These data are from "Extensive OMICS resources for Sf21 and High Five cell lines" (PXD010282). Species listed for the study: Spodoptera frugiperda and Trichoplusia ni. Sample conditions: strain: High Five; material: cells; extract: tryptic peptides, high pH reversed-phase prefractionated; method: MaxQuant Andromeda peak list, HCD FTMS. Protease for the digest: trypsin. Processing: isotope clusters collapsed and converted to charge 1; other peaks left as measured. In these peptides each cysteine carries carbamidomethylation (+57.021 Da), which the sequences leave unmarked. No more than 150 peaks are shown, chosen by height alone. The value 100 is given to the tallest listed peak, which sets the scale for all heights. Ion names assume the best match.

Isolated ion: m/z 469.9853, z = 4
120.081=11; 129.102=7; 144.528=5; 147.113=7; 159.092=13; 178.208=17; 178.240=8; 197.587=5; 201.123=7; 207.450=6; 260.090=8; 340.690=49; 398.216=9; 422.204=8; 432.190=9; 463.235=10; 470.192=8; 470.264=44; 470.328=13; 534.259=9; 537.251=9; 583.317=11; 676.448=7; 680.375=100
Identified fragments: 680.375 y6, 340.690 y6^2, 120.081 F immonium, 583.317 y5, 398.216 internal LHF, 260.090 internal DSG, 129.102 y1-H2O, 147.113 y1, 201.123 y2-NH3
Match: NTLHFPDSGDIPDHLAK
Certainty: 90%
Molecular formula: C83H125N23O27 | Theoretical neutral mass: 1875.9115 Da | Precursor error: +0.3 ppm | Backbone bonds with an ion: 3 of 16 | Protein: DNA polymerase epsilon subunit (LOC113495663, A0A7E5VPQ6) | Residues: 423-439 | Measured neutral mass: 1875.912 Da